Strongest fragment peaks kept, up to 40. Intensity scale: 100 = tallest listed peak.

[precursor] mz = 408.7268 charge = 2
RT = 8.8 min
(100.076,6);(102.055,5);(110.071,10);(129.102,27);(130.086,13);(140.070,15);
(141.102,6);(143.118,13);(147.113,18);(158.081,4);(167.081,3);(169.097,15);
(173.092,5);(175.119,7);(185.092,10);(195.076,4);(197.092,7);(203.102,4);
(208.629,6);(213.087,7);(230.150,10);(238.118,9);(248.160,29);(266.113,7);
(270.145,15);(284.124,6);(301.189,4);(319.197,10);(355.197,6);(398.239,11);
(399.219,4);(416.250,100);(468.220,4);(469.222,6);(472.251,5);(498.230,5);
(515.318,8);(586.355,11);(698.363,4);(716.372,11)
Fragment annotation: 147.113 y1 +K, 248.160 y2 +T, 319.197 y3 +A, 416.250 y4 +P, 208.629 y4(2+), 515.318 y5 +V, 586.355 y6 +A, 129.102 y1-18, 130.086 y1-17, 230.150 y2-18, 301.189 y3-18, 398.239 y4-18, 399.219 y4-17, 213.087 b2-18, 284.124 b3-18, 102.055 a1, 203.102 a2, 141.102 int. PA-28, 169.097 int. PA, 173.092 int. TA, 270.145 int. PAT
First choice: ETAVPATK (0.99)
Molecular formula: C35H61N9O13 | Explained intensity: 69% | Cleavages seen: 6 of 7 | Protein: Echinoderm microtubule-associated protein-like 1 (EML1, O00423) | Position in protein: 120-127 | Neutral mass: 815.439 Da | Order taken from the database: E1-T2

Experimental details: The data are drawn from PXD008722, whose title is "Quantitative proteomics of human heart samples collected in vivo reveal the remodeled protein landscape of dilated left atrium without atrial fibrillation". Sample source (organism): Homo sapiens. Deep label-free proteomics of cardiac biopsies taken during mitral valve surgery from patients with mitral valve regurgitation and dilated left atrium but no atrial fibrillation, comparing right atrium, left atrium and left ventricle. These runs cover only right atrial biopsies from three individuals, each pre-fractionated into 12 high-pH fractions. For digestion, trypsin was used. Instrument: Q Exactive; fragmentation: HCD.